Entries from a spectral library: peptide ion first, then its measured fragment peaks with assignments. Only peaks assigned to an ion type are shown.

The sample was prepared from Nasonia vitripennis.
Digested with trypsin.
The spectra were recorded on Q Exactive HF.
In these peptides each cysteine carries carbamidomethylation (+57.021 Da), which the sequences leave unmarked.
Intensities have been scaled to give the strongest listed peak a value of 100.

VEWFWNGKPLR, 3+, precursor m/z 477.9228
-----
102.0552 : 28 <imm. E>
120.0809 : 55 <imm. F>
159.0915 : 91 <imm. W>
175.1189 : 26 <y1>
183.1493 : 15 <internal PL-CO>
201.1233 : 100 <a2>
211.1443 : 15 <internal PL>
229.1183 : 38 <b2>
288.1329 : 11 <internal EW-CO>
298.1177 : 4 <internal EW-H2O>
306.1595 : 51 <internal WF-CO>
316.1302 : 14 <internal EW>
334.1546 : 30 <internal WF>
342.7094 : 7 <y6²⁺>
385.2550 : 55 <y3>
427.2359 : 13 <y7-NH3²⁺>
435.7498 : 31 <y7²⁺>
509.2846 : 38 <y8²⁺>
513.3487 : 4 <y4>
570.3735 : 30 <y5>
593.8071 : 4 <y9-NH3²⁺>
602.3273 : 24 <y9²⁺>
657.8367 : 4 <y10-H2O²⁺>
667.3831 : 15 <y6-NH3>
684.4144 : 70 <y6>
853.4676 : 12 <y7-NH3>
870.4935 : 82 <y7>
1017.5631 : 26 <y8>
-----
Reliability: very strong

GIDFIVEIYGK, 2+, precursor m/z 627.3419
-----
88.0396 : 9 <imm. D>
102.0554 : 16 <imm. E>
120.0807 : 83 <imm. F>
129.1020 : 45 <y1-H2O>
130.0865 : 15 <y1-NH3>
136.0754 : 59 <imm. Y>
143.1175 : 100 <a2>
147.1124 : 29 <y1>
171.1123 : 37 <b2>
185.1644 : 11 <internal IV-CO>
186.1227 : 10 <y2-H2O>
187.1071 : 9 <y2-NH3>
201.1234 : 15 <internal ID-CO>
204.1328 : 17 <y2>
213.1587 : 8 <internal IV>
215.1387 : 26 <internal EI-CO>
229.1166 : 21 <internal ID>
233.1641 : 23 <internal FI-CO>
235.1071 : 22 <internal DF-CO>
243.1329 : 9 <internal EI>
261.1587 : 11 <internal FI>
263.1021 : 16 <internal DF>
286.1385 : 37 <b3>
342.2017 : 13 <internal IVE>
367.1964 : 26 <y3>
376.1860 : 7 <internal IDF>
405.2115 : 8 <a4>
433.2048 : 12 <b4>
480.2787 : 15 <y4>
489.2675 : 4 <internal IDFI>
609.3277 : 17 <y5>
708.3934 : 44 <y6>
821.4891 : 22 <y7>
968.5377 : 11 <y8>
1083.5652 : 19 <y9>
-----
Reliability: very strong

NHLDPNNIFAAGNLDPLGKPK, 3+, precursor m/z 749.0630
-----
183.1493 : 7 <internal PL-CO>
186.1233 : 8 <internal GK>
211.1434 : 6 <internal PL>
219.1125 : 7 <internal FA>
235.0831 : 15 <b2-NH3>
243.1087 : 5 <internal AGN>
244.1654 : 27 <y2>
252.1090 : 31 <b2>
268.1651 : 5 <internal PLG>
320.2123 : 9 <y6²⁺>
365.1929 : 13 <b3>
394.6695 : 12 <b7-NH3²⁺>
396.2603 : 28 <internal PLGK>
403.1822 : 39 <b7²⁺>
429.2804 : 10 <y4>
439.2312 : 5 <internal PNNI>
459.7244 : 32 <b8²⁺>
463.1919 : 8 <b4-NH3>
480.2192 : 38 <b4>
533.2559 : 14 <b9²⁺>
560.2647 : 6 <b10-NH3²⁺>
568.7789 : 10 <b10²⁺>
639.4191 : 77 <y6>
664.3687 : 7 <y13²⁺>
691.3138 : 23 <b6>
754.4448 : 25 <y7>
788.3256 : 12 <b7-NH3>
805.3574 : 100 <b7>
867.5254 : 11 <y8>
901.4197 : 13 <b8-NH3>
918.4411 : 59 <b8>
981.5718 : 10 <y9>
1038.5966 : 44 <y10>
1065.5083 : 14 <b9>
1109.6309 : 39 <y11>
1136.5475 : 9 <b10>
1163.6394 : 6 <y12-NH3>
1180.6686 : 38 <y12>
1310.7126 : 7 <y13-NH3>
1327.7333 : 36 <y13>
1606.7493 : 6 <b15>
-----
Reliability: very strong